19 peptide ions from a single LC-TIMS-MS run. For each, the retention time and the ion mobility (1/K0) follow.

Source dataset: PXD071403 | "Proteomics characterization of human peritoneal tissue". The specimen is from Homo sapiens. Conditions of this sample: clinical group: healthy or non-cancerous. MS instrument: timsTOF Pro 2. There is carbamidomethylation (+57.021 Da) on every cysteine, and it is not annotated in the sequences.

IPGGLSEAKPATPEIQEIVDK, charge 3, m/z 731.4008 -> 1/K0 0.884, RT 24.1 min
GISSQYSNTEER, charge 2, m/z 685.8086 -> 1/K0 0.927, RT 8.3 min
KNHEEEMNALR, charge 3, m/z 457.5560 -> 1/K0 0.740, RT 6.4 min
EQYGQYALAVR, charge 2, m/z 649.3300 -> 1/K0 0.888, RT 18.4 min
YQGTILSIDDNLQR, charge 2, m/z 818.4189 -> 1/K0 1.031, RT 26.0 min
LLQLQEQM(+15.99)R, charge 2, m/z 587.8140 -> 1/K0 0.842, RT 13.6 min
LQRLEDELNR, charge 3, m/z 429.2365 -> 1/K0 0.693, RT 12.8 min
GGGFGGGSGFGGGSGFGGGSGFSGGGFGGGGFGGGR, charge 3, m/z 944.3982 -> 1/K0 0.915, RT 31.2 min
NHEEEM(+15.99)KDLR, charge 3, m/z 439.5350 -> 1/K0 0.728, RT 3.6 min
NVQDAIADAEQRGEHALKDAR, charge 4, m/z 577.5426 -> 1/K0 0.801, RT 27.0 min
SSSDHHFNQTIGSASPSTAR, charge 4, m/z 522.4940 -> 1/K0 0.811, RT 8.6 min
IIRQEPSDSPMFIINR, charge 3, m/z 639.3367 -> 1/K0 0.772, RT 22.8 min
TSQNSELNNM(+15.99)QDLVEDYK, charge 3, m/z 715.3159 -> 1/K0 0.829, RT 18.8 min
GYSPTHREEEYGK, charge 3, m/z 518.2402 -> 1/K0 0.755, RT 5.9 min
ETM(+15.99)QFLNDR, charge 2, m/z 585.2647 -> 1/K0 0.850, RT 11.9 min
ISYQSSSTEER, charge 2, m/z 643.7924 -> 1/K0 0.871, RT 7.5 min
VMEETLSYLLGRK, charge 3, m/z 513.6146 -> 1/K0 0.767, RT 29.4 min
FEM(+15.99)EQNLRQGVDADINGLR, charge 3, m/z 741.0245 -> 1/K0 0.849, RT 22.8 min
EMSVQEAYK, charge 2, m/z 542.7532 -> 1/K0 0.808, RT 11.2 min